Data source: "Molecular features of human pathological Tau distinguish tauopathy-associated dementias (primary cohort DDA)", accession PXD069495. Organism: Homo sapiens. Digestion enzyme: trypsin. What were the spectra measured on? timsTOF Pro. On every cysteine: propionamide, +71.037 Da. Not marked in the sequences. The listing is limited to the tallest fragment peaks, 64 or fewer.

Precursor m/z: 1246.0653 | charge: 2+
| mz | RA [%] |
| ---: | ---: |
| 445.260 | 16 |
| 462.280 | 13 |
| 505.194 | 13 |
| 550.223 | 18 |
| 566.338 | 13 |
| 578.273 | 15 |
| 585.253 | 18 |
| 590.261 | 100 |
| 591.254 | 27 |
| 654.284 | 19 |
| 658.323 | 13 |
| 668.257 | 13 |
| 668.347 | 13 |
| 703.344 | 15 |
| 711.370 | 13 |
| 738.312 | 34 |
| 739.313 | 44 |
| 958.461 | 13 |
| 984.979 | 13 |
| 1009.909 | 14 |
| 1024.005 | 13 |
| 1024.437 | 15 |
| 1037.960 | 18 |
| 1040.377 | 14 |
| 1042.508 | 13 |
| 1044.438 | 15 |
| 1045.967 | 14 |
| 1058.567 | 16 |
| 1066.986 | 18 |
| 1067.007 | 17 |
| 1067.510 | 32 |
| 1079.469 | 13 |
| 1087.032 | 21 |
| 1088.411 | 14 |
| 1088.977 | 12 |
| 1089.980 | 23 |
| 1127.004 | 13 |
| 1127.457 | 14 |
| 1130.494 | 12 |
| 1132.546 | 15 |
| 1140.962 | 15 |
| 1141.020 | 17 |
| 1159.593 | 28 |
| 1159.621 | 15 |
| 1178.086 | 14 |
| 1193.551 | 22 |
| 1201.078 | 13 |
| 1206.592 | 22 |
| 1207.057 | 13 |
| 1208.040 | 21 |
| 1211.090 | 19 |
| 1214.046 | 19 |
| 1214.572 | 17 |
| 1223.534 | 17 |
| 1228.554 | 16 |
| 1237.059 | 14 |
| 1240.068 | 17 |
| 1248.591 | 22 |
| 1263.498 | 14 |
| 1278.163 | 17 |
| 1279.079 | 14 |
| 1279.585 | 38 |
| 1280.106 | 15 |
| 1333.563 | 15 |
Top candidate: LVTSPCCIVTSTYGWTAN(+0.98)M(+15.99)ER
Conf.: less likely
Peak annotations: 738.31 y6 | 1159.59 b10 | 1237.06 p-H2O 2+ | 1045.97 y17 2+ | 1127.46 y9-NH3